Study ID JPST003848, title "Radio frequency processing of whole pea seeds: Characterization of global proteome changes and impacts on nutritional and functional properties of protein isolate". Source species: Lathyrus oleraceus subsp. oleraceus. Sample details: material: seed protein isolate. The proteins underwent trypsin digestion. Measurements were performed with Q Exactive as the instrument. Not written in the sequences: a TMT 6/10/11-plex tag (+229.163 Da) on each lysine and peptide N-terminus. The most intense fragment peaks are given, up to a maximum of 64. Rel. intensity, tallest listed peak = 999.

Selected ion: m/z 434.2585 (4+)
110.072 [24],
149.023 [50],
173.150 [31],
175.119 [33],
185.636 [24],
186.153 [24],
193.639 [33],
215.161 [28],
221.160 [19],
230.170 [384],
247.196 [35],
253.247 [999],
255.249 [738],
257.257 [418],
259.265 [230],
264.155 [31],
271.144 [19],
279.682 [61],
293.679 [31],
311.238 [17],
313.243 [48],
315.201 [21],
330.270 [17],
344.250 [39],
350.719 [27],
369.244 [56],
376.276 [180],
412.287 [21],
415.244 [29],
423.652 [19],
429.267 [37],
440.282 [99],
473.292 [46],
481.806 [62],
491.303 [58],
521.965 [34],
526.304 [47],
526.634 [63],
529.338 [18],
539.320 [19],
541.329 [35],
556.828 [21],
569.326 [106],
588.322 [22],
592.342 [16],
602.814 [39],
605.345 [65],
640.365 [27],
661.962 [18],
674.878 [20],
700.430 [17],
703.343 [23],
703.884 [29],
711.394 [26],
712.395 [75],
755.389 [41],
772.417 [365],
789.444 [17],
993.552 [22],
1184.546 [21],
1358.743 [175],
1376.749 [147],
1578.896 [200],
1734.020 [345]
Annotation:
| m/z | ion |
|---|---|
| 193.639 | b1++ |
| 230.170 | intact tag |
| 293.679 | b3++ |
| 376.276 | y1 |
| 415.244 | b7+++ |
| 440.282 | b2-NH3 |
| 473.292 | y2-H2O |
| 481.806 | y4++ |
| 491.303 | y2 |
| 539.320 | y5++ |
| 556.828 | b6-NH3++ |
| 569.326 | b3-NH3 |
| 588.322 | y3-NH3 |
| 605.345 | y3 |
| 640.365 | b4-NH3 |
| 674.878 | y8++ |
| 755.389 | b5-NH3 |
| 772.417 | b5 |
| 1358.743 | b8 |
| 1734.020 | prec |
Putative peptide: RAEADKNDK - confident, 99%
Modified residues: only the fixed ones | Molecular formula: C65[13C]12H131N18[15N]3O23 | Theoretical neutral mass: 1733.0040 Da | Error: +0.5 ppm | Explained intensity: 35% | Protein: Heat shock protein 83 (KIW84_033455, A0A9D4Y1D3) | Taxon: Pisum sativum